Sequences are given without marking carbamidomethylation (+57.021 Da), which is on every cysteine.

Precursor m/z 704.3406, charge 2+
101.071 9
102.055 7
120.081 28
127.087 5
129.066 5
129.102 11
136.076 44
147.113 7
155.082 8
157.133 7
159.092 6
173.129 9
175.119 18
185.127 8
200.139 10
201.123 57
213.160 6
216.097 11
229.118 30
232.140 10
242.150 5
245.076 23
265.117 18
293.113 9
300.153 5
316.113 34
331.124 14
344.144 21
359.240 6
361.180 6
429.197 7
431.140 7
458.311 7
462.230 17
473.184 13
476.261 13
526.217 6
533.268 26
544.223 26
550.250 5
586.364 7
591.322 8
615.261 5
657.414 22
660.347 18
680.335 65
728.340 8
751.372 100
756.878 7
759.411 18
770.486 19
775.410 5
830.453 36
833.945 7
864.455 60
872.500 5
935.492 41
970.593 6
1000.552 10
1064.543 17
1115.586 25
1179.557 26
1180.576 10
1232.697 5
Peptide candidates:
1. DLDEALAFATEGR, probability 0.99
PTMs: none
Monoisotopic mass: 1406.6678 Da
Mass error: -0.8 ppm
Matched intensity: 60%
Bonds covered: 11 of 12
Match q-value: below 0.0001
Observed mass: 1406.667 Da
Residues whose order the peaks leave open: D1-L2
Peak annotations:
101.071 9 ?
102.055 7 immonium E
120.081 28 immonium F
127.087 5 ?
129.066 5 ?
129.102 11 ?
136.076 44 ?
147.113 7 ?
155.082 8 ?
157.133 7 internal AL-CO
159.092 6 ?
173.129 9 ?
175.119 18 y1
185.127 8 internal AL
200.139 10 ?
201.123 57 a2
213.160 6 ?
216.097 11 ?
229.118 30 b2
232.140 10 y2
242.150 5 ?
245.076 23 internal DE
265.117 18 ?
293.113 9 ?
300.153 5 ?
316.113 34 internal DEA
331.124 14 ?
344.144 21 b3
359.240 6 ?
361.180 6 y3
429.197 7 internal LDEA
431.140 7 ?
458.311 7 ?
462.230 17 y4
473.184 13 b4
476.261 13 ?
526.217 6 b5-H2O
533.268 26 y5
544.223 26 b5
550.250 5 ?
586.364 7 ?
591.322 8 ?
615.261 5 ?
657.414 22 ?
660.347 18 ?
680.335 65 y6
728.340 8 b7
751.372 100 y7
756.878 7 ?
759.411 18 ?
770.486 19 ?
775.410 5 ?
830.453 36 ?
833.945 7 ?
864.455 60 y8
872.500 5 ?
935.492 41 y9
970.593 6 ?
1000.552 10 ?
1064.543 17 y10
1115.586 25 ?
1179.557 26 y11
1180.576 10 ?
1232.697 5 ?

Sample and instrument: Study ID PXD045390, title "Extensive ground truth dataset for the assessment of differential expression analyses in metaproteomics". Digestion: trypsin. Instrument: Orbitrap Exploris 480, HCD.